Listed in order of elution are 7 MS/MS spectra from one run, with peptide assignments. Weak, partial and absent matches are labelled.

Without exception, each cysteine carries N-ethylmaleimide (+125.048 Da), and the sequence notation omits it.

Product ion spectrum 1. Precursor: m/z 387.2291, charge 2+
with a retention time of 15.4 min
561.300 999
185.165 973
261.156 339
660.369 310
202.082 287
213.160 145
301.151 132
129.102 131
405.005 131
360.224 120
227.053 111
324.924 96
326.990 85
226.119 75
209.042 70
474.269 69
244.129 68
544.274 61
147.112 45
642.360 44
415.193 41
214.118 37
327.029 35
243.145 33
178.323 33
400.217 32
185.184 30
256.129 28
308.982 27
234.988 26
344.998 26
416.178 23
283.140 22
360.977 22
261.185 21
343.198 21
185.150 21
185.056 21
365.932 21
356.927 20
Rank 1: LVSNVNK [near certain]
PTMs: none | Chemical formula: C33H60N10O11 | Precursor error: -0.8 ppm | Order not shown by the fragments: none
Ion assignments:
- y1-H2O, 129.102
- y1, 147.112
- a2, 185.165
- internal SN, 202.082
- b2, 213.160
- internal NV, 214.118
- y2-H2O, 243.145
- y2-NH3, 244.129
- y2, 261.156
- internal VSN-H2O, 283.140
- internal VSN, 301.151
- y3-NH3, 343.198
- y3, 360.224
- internal VSNV, 400.217
- internal SNVN, 415.193
- y4, 474.269
- y5-NH3, 544.274
- y5, 561.300
- y6-H2O, 642.360
- y6, 660.369

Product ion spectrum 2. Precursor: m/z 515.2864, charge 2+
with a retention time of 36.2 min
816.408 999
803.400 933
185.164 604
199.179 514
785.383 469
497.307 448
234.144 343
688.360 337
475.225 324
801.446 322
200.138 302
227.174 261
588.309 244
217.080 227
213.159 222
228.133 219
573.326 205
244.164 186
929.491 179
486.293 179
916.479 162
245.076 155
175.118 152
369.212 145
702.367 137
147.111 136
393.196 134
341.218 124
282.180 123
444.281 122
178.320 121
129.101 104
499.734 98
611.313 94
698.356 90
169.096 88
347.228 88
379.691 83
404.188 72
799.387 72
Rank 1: ILNTLANDR [very likely]
PTMs: none | Chemical formula: C43H76N14O15 | Precursor error: -3.1 ppm | Order not shown by the fragments: N7-D8
Ion assignments:
- y1, 175.118
- a2, 199.179
- b2, 227.174
- b3, 341.218
- y7-H2O++, 393.196
- y3, 404.188
- y4, 475.225
- y5, 588.309
- y7-H2O, 785.383
- y7, 803.400
- y8, 916.479
Probably co-isolated: VLNESPLEK [z=2] - y1 147.111, b2 213.159, y4 486.293, y5 573.326, y6 702.367, y7 816.408, y8 929.491

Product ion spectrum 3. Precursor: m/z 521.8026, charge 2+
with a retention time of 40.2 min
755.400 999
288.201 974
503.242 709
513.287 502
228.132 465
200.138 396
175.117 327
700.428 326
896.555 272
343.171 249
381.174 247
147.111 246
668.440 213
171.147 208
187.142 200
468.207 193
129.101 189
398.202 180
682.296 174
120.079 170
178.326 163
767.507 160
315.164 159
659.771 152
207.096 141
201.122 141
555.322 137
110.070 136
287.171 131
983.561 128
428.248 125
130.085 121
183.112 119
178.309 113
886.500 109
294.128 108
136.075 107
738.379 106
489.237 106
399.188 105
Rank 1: RADIVAELR [likely]
Ion assignments:
- y1, 175.117
- y2, 288.201
- b3, 343.171
- p-NH3++, 513.287
- b5, 555.322
- y6, 700.428
- b7-NH3, 738.379
- b7, 755.400
- y8, 886.500

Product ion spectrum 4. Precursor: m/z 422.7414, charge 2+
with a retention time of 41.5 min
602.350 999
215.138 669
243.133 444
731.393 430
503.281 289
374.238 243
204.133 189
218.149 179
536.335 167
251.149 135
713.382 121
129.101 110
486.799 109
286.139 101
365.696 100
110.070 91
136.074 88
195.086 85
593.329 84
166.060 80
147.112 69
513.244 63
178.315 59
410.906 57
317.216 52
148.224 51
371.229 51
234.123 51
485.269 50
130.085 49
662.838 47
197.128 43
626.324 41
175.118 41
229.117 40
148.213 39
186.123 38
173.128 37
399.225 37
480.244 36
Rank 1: LEVEGLGK [near certain]
PTMs: none | Chemical formula: C37H65N9O13 | Precursor error: -2.3 ppm | Order not shown by the fragments: none
Ion assignments:
- y1-H2O, 129.101
- y1-NH3, 130.085
- y1, 147.112
- y2-H2O, 186.123
- y2, 204.133
- a2, 215.138
- internal EV, 229.117
- b2, 243.133
- internal VEG, 286.139
- y3, 317.216
- y4, 374.238
- internal VEGL, 399.225
- y5-H2O, 485.269
- y5, 503.281
- y6, 602.350
- y7-H2O, 713.382
- y7, 731.393

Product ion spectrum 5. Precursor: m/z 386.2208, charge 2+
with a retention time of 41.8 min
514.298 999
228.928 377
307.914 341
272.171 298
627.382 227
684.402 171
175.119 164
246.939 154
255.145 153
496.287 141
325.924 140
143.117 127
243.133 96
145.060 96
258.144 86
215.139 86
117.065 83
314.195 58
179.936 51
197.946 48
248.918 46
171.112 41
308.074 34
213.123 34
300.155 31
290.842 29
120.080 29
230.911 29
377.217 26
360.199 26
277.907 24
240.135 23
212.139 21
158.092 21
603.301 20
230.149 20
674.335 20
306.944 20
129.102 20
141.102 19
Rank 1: SGLEIPR [likely]
Ion assignments:
- a2, 117.065
- internal GL-CO, 143.117
- b2, 145.060
- y1-NH3, 158.092
- internal GL, 171.112
- y1, 175.119
- internal LE-CO, 215.139
- a3, 230.149
- b3-H2O, 240.135
- internal LE, 243.133
- y2-NH3, 255.145
- b3, 258.144
- y2, 272.171
- internal GLE, 300.155
- y5++, 314.195
- p-H2O++, 377.217
- y4-H2O, 496.287
- y4, 514.298
- y5, 627.382
- y6, 684.402

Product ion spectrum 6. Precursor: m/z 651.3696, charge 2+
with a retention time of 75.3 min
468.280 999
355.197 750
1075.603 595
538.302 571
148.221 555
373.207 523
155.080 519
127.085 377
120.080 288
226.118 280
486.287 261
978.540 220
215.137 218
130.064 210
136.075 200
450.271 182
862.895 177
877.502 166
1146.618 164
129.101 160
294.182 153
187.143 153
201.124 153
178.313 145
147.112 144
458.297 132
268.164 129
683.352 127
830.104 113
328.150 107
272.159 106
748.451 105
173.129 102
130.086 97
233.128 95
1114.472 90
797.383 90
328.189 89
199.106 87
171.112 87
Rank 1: no peptide assigned

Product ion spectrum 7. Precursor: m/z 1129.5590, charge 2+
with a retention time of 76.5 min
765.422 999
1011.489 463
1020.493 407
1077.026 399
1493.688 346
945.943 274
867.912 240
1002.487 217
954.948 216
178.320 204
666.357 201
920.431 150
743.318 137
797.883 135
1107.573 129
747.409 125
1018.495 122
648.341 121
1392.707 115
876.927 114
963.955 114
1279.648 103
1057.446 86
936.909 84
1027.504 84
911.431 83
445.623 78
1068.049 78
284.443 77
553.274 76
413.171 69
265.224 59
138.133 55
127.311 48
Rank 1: none found

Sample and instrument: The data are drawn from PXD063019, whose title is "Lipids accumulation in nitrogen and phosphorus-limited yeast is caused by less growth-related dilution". Species in the dataset: Yarrowia lipolytica and Rhodotorula toruloides. Sample conditions: strain: IFO0880; material: cells; method: label-free data-dependent acquisition, Orbitrap Fusion Lumos. Digestion protease: trypsin. Fragmented by HCD.